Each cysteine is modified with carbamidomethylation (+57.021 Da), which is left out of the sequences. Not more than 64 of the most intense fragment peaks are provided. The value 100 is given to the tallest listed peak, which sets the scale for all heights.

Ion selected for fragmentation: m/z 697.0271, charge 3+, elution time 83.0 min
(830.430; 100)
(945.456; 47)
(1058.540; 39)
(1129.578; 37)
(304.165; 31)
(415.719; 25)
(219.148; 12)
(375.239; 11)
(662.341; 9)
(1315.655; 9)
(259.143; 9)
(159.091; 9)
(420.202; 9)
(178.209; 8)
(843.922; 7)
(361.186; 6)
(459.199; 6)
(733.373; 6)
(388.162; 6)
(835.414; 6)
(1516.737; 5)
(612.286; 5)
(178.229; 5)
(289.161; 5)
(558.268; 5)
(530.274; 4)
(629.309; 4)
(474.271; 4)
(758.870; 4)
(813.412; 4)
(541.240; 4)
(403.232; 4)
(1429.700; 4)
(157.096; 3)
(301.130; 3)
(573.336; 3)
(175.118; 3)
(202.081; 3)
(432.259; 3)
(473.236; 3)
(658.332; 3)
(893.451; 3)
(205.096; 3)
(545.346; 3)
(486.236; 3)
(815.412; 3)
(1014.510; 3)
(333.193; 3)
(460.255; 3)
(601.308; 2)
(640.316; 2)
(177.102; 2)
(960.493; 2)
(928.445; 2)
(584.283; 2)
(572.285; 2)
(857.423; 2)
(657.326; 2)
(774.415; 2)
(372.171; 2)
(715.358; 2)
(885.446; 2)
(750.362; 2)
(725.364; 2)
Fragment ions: 175.118 -> y1 +R, 289.161 -> y2 +N, 420.202 -> y3 +M, 662.341 -> y4 +K(+114.04), 733.373 -> y5 +A, 830.430 -> y6 +P, 415.719 -> y6++, 945.456 -> y7 +D, 473.236 -> y7++, 1058.540 -> y8 +L, 1129.578 -> y9 +A, 1315.655 -> y10 +W, 658.332 -> y10++, 1429.700 -> y11 +N, 715.358 -> y11++, 1516.737 -> y12 +S, 758.870 -> y12++, 815.412 -> y13++ +I, 843.922 -> y14++ +G, 893.451 -> y15++ +V, 157.096 -> b2 +VG, 304.165 -> b3 +F, 403.232 -> b4 +V, 460.255 -> b5 +G, 573.336 -> b6 +I, 774.415 -> b8 +SN, 960.493 -> b9 +W, 750.362 -> y12-NH3++, 835.414 -> y14-NH3++, 1014.510 -> b10-NH3, 375.239 -> a4, 432.259 -> a5, 545.346 -> a6, 177.102 -> int(GF-CO), 202.081 -> int(SN), 205.096 -> int(GF), 301.130 -> int(NW), 361.186 -> int(GFVG), 388.162 -> int(SNW), 459.199 -> int(SNWA), 486.236 -> int(WALD), 159.091 -> imm W
Best match: VGFVGISNWALDPAK(+114.04)MNR
Probability: 0.99
Modifications: a diglycine remnant of ubiquitin on K15; Elemental formula: C93H145N27O26S; Calculated monoisotopic mass: 2088.0575 Da; Precursor error: +1.0 ppm; Share of listed intensity explained: 83%; Backbone bonds with an ion: 16 of 17; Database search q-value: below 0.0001; From protein: E3 ubiquitin-protein ligase RNF213 (RNF213, Q63HN8); Species: Homo sapiens; Precursor neutral mass: 2088.059 Da

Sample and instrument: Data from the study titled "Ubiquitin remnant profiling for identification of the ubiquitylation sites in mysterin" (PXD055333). The sample was sourced from Homo sapiens. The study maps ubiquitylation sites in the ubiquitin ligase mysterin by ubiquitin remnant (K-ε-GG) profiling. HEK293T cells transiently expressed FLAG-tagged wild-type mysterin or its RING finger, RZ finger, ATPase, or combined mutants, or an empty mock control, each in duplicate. The sample: strain: HEK293T; material: cells; genotype: mysterin RING finger and RZ finger mutant (H4014N/H4509A) overexpression; extract: K-ε-GG ubiquitin remnant peptide enrichment. Digestion: trypsin. MS2 spectra: HCD, acquired on Orbitrap Fusion Lumos.